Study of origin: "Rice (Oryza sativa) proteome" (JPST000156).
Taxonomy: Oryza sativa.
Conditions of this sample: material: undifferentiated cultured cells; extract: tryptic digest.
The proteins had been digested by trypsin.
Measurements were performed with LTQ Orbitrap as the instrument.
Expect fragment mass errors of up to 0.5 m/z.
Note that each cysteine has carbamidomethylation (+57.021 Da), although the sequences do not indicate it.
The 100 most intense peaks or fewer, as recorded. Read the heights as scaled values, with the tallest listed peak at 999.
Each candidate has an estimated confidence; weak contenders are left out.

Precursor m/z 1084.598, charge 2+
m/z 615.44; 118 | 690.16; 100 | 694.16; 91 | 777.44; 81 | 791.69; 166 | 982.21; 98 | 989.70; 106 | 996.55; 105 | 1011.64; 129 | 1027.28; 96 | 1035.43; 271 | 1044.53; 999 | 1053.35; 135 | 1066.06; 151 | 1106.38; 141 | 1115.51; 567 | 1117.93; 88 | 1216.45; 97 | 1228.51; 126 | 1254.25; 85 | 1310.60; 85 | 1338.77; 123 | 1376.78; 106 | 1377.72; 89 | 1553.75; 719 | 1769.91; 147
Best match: VSLVSEPLDIAPGVTIMDALK (prob. 90%)
Mods: none
Calculated mass: 2167.1810 Da
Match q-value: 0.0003
Neutral mass: 2167.181 Da
Peak identities: 1044.53 (y10) | 1553.75 (y15) | 1115.51 (y11) | 1035.43 (b10-H2O or y20 2+) | 1769.91 (y17) | 1106.38 (b11-H2O) | 1053.35 (b10) | 1228.51 (y12) | 615.44 (b6) | 690.16 (y6) | 694.16 (b7-H2O) | 777.44 (y15 2+)